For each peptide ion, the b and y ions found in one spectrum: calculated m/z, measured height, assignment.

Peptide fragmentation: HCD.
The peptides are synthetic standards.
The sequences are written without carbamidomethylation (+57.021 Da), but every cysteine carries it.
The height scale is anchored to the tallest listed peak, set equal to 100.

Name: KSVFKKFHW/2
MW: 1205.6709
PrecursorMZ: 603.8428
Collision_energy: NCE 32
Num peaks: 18
205.097 68 y1+
216.134 15 b2+
315.203 10 b3+
342.156 44 y2+
446.745 15 y6++
462.271 12 b4+
489.224 20 y3+
496.279 22 y7++
501.798 100 b8++
539.795 37 y8++
590.366 22 b5+
617.319 22 y4+
745.414 27 y5+
865.529 12 b7+
892.483 66 y6+
991.551 24 y7+
1002.588 17 b8+
1078.583 68 y8+

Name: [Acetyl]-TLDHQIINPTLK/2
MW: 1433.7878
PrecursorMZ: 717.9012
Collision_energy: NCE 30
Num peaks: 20
147.113 86 y1+
260.197 56 y2+
361.245 19 y3+
372.177 12 b3+
458.297 93 y4+
509.235 46 b4+
532.317 62 y9++
572.340 42 y5+
589.830 34 y10++
637.294 87 b5+
644.848 12 b11++
646.372 26 y11++
685.424 48 y6+
750.378 100 b6+
798.508 57 y7+
863.462 74 b7+
926.567 66 y8+
977.505 98 b8+
1063.626 26 y9+
1175.605 15 b10+

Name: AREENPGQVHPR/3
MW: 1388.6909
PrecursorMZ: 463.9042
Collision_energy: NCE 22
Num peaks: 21
175.119 9 y1+
205.119 18 y3++
254.653 24 y4++
272.172 49 y2+
300.640 12 b5++
318.682 9 y5++
349.167 13 b6++
377.678 55 b7++
395.720 57 y7++
409.231 64 y3+
441.707 57 b8++
486.231 10 b4+
491.241 22 b9++
508.299 75 y4+
559.771 42 b10++
600.274 100 b5+
636.358 54 y5+
693.379 13 y6+
754.348 25 b7+
882.406 30 b8+
981.475 16 b9+

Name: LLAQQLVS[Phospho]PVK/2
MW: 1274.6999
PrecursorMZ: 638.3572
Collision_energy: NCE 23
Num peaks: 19
147.113 11 y1+
227.175 68 b2+
298.213 17 b3+
343.234 14 y3+
426.271 15 b4+
489.755 13 y8++
510.232 50 y4+
525.273 51 y9++
554.330 14 b5+
581.815 21 y10++
609.301 24 y5+
667.414 15 b6+
722.385 29 y6+
766.482 25 b7+
850.443 20 y7+
978.502 11 y8+
1049.539 100 y9+
1129.602 8 b10+
1162.623 6 y10+

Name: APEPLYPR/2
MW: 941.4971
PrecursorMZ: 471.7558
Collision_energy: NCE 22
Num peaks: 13
169.097 27 b2+
272.172 20 y2+
298.140 44 b3+
323.190 20 y5++
387.711 4 y6++
435.235 7 y3+
436.237 78 y7++
508.277 2 b5+
548.319 5 y4+
645.372 100 y5+
671.340 3 b6+
774.414 31 y6+
871.467 3 y7+

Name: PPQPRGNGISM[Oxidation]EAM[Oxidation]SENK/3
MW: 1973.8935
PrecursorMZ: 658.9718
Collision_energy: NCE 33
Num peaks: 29
147.113 37 y1+
195.113 17 b2+
261.156 97 y2+
323.171 37 b3+
390.198 13 y3+
402.709 17 b8++
459.251 27 b9++
477.230 33 y4+
486.194 10 y8++
502.767 20 b10++
529.710 13 y9++
576.285 13 b11++
624.266 23 y5+
640.806 47 b12++
676.325 50 b13++
695.303 40 y6+
749.842 23 b14++
793.359 3 b15++
804.411 13 b8+
824.345 33 y7+
826.872 100 y15++
857.880 30 b16++
890.901 20 y16++
914.901 7 b17++
917.495 30 b9+
939.428 97 y17++
971.381 3 y8+
1004.527 3 b10+
1058.413 23 y9+

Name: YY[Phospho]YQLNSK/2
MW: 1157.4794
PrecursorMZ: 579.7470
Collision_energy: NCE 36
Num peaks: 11
147.113 18 y1+
234.145 41 y2+
348.188 49 y3+
407.100 100 b2+
461.272 45 y4+
570.164 19 b3+
589.330 16 y5+
698.222 12 b4+
752.394 42 y6+
811.306 4 b5+
995.423 22 y7+

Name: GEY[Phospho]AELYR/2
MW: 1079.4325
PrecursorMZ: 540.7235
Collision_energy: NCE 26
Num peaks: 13
175.119 17 y1+
187.071 39 b2+
338.182 34 y2+
430.101 43 b3+
451.266 38 y3+
501.138 13 b4+
512.213 10 y7++
580.309 36 y4+
630.181 9 b5+
651.346 54 y5+
743.265 5 b6+
894.376 100 y6+
906.328 1 b7+

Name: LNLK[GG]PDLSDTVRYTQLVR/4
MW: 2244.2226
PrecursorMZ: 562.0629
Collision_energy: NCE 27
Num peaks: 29
175.119 3 y1+
228.134 30 b2+
274.187 1 y2+
292.182 6 b4++
341.218 8 b3+
387.271 3 y3+
398.222 1 b6++
446.577 1 y11+++
454.764 2 b7++
468.275 3 y7++
484.272 1 y12+++
515.330 1 y4+
517.809 9 y8++
554.965 49 y14+++
568.333 33 y9++
583.356 15 b4+
616.378 1 y5+
625.846 52 y10++
635.678 26 y15+++
669.362 91 y11++
673.372 21 y16+++
711.387 9 y17+++
725.904 25 y12++
779.441 2 y6+
783.418 20 y13++
795.436 6 b6+
831.944 100 y14++
908.520 3 b7+
953.013 4 y15++

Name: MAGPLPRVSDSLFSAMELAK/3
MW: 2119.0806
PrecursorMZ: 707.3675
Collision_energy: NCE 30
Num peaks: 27
147.113 11 y1+
203.085 36 b2+
218.150 17 y2+
260.106 12 b3+
331.234 15 y3+
448.731 5 y8++
460.277 13 y4+
470.243 2 b5+
512.766 1 b10++
556.282 8 b11++
591.317 21 y5+
662.354 31 y6+
729.874 2 b14++
749.386 77 y7+
765.393 5 b15++
825.930 36 y15++
882.472 7 y16++
896.455 64 y8+
909.497 15 b9+
930.998 25 y17++
959.509 100 y18++
995.027 57 y19++
1009.539 5 y9+
1024.524 14 b10+
1096.571 8 y10+
1111.556 22 b11+
1224.641 25 b12+

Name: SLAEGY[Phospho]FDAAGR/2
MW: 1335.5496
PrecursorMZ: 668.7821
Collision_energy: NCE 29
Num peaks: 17
175.119 6 y1+
201.123 58 b2+
232.140 13 y2+
272.160 25 b3+
303.178 14 y3+
374.215 19 y4+
401.203 6 b4+
468.684 14 y8++
489.242 16 y5+
533.206 8 y9++
568.724 25 y10++
625.266 3 y11++
636.310 30 y6+
879.340 17 y7+
936.361 100 y8+
1065.404 21 y9+
1136.441 57 y10+

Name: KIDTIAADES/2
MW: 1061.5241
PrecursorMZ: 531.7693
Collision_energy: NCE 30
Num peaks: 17
106.050 71 y1+
235.092 16 y2+
242.186 5 b2+
286.176 4 b5++
321.695 10 b6++
350.119 11 y3+
357.213 23 b3+
414.727 5 b8++
421.157 5 y4+
458.261 10 b4+
492.194 6 y5+
571.345 47 b5+
642.382 49 b6+
706.325 19 y7+
713.419 41 b7+
828.446 100 b8+
957.489 28 b9+